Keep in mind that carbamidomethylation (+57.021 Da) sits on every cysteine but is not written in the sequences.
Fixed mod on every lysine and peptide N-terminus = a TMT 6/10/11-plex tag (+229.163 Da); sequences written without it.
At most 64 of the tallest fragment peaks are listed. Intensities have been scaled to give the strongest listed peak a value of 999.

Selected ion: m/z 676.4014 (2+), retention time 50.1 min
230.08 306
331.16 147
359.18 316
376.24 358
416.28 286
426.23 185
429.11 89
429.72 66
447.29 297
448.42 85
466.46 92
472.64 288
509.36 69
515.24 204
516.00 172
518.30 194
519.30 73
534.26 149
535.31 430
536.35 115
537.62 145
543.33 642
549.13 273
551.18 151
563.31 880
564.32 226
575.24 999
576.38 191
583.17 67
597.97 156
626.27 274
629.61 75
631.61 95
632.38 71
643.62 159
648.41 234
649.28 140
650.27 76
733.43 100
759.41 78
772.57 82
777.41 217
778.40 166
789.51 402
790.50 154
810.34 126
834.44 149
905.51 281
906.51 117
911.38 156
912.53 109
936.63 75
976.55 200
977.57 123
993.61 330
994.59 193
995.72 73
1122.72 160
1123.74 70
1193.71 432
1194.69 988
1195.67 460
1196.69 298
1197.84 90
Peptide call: EGFLTGAAK
Est. probability: 99%
Calculated monoisotopic mass: 1350.7913 Da; Explained intensity: 49%; Backbone bonds with an ion: 7 of 8; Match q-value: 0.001; From protein: Uncharacterized protein (PECAL_1P12210, A0A8J2S7S2); Protein positions: 151-159; Observed mass: 1350.788 Da; Stretches of unproven order: L4-T5
Interpreted peaks:
575.24	y4
563.31	b3
535.31	a3
789.51	y6
376.24	y1
993.61	y8
359.18	b1
447.29	y2
416.28	b2
905.51	b7
648.41	a4
564.32	b3 M+1
777.41	b5
976.55	b8
518.30	y3
994.59	y8 M+1
576.38	y4 M+1
790.50	y6 M+1
834.44	b6
331.16	a1
977.57	b8 M+1
906.51	b7 M+1
448.42	y2 M+1
759.41	b5-H2O
936.63	y7
519.30	y3 M+1

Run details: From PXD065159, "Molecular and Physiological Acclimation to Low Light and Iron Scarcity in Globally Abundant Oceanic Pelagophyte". Organism(s): Pelagomonas calceolata. Sample conditions: strain: CCMP1756; material: cells; medium: Aquil synthetic seawater; mixed conditions: iron replete, deplete and resupply at high and low light, day and night, plus pooled reference; fraction: 3. Proteolytic enzyme: trypsin. MS/MS on LTQ Orbitrap Velos, fragmentation by CID. Fragment tolerance: 0.5 m/z.